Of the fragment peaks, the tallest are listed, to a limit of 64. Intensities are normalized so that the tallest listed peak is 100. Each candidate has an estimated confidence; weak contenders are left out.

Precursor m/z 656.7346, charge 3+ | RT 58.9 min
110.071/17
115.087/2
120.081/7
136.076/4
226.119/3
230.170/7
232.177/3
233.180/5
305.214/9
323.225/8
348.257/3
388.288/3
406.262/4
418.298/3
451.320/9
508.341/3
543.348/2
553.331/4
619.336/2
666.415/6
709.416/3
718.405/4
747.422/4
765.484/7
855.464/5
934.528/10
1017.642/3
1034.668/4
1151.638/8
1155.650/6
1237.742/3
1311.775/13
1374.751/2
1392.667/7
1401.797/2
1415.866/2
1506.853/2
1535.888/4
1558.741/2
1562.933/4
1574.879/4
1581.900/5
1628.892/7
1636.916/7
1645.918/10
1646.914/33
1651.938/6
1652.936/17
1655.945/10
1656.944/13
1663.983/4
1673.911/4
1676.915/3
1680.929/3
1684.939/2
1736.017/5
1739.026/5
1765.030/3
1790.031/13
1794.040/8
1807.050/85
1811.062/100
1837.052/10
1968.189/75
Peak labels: 120.08 (imm F) | 305.21 (cleaved tag) | 406.26 (b1) | 451.32 (y1) | 508.34 (y2) | 553.33 (b2) | 666.42 (b3) | 709.42 (y4) | 765.48 (b4) | 934.53 (y6) | 1017.64 (b6-NH3) | 1034.67 (b6) | 1415.87 (y10) | 1562.93 (y11) | 1968.19 (p)
Candidate: [TMTpro]-TFLVLRPQSNGK[TMTpro]
Estimated confidence: highly likely, 90%
Also possible: none
Formula: C77[13C]14H152N20[15N]4O23 | Calculated monoisotopic mass: 1967.1813 Da | Mass error: +0.3 ppm | Bond coverage: 8 of 11 | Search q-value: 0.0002 | Protein match: Mevalonate kinase (Mvk, P17256) | Species: Rattus norvegicus | Order not fixed by the main ion series: L5-R6, P7-Q8, S9-N10

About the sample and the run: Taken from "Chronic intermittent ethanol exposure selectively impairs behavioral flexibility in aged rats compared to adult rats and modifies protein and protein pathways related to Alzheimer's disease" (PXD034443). The sample derives from Rattus norvegicus. Sample details: material: hippocampus; time: aged (70 weeks old at start); tmt mix: ethanol gavage and water gavage rats; fraction: 1. The digest was prepared with trypsin. The spectra were recorded on Q Exactive HF.